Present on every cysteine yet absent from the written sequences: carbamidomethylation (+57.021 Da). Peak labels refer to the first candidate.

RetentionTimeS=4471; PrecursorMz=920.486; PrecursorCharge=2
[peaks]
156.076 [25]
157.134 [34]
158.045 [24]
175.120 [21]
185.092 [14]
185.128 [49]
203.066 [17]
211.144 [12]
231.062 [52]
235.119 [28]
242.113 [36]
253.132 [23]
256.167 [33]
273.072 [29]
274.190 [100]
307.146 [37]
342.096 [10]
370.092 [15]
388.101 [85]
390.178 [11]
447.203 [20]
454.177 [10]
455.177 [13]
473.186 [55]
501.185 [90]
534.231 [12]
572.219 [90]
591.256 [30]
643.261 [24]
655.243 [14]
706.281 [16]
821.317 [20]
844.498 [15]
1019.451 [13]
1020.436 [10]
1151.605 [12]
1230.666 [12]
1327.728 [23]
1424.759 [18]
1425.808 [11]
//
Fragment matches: a(2) at 157.13, y(1) at 175.12, b(2) at 185.13, int PGS at 242.11, b(3) at 256.17, y(2) at 274.19, y(7) at 844.50, y(11) at 1230.67, y(12) at 1327.73, y(13) at 1424.76
Assignment: ALACPPGSLETLQLDVR
Estimated confidence: very strong
Could also be: none close
Modified residues: only the fixed ones
Calculated mass: 1838.9560 Da
Bond coverage: 8 of 16
Protein: 17-beta-hydroxysteroid dehydrogenase type 1 (HSD17B1, P14061)
Location: 52-68
Taxon: Homo sapiens
Precursor neutral mass: 1838.957 Da
Order not fixed by the main ion series: A1-L2, G7-E10, T11-D15

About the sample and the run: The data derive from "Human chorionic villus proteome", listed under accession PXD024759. Sample source (organism): Homo sapiens. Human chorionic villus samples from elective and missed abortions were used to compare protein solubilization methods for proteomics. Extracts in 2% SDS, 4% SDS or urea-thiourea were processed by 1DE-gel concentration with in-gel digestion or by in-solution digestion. Proteolytic enzyme: trypsin. MS used: Q Exactive.